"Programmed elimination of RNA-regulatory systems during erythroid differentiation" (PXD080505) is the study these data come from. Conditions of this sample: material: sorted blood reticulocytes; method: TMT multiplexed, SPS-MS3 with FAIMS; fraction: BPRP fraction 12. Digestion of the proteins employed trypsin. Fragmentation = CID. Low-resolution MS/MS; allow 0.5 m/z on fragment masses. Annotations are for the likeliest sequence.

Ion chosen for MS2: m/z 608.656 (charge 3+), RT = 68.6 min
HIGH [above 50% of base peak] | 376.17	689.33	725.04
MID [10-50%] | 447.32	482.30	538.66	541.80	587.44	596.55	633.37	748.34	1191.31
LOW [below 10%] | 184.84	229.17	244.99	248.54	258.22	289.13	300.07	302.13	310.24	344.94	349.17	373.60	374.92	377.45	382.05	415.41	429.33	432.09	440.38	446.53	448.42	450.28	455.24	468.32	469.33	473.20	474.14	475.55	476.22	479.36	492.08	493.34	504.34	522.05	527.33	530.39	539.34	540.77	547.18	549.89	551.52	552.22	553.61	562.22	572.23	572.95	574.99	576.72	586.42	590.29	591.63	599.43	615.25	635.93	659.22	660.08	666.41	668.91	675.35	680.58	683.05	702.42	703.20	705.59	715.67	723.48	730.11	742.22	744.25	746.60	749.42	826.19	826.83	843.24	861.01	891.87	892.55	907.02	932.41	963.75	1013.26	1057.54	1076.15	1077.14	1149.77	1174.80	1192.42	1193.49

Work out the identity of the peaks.
y(1) 376.17; y(2) 447.32; y(3) 633.37; y(4) 748.34; b(7)^2 482.30; b(8)^2 538.66; b(9) 1191.31; b(9)^2 596.55; b(10)^2 689.33; b(11)^2 725.04; b(9)-H2O^2 587.44; y(2) M+1 448.42; y(4) M+1 749.42; b(9) M+1 1192.42

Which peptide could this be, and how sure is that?
[+229.1629]-ASNGWM[+15.9949]ALDWAK[+229.1629]
Confidence in the match: high

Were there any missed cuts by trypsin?
None were missed.

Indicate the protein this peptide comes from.
3'-5' RNA helicase YTHDC2 (YTHDC2, Q9H6S0, Homo sapiens), residues 537 to 548; the same sequence is also encoded elsewhere (other genes: 1).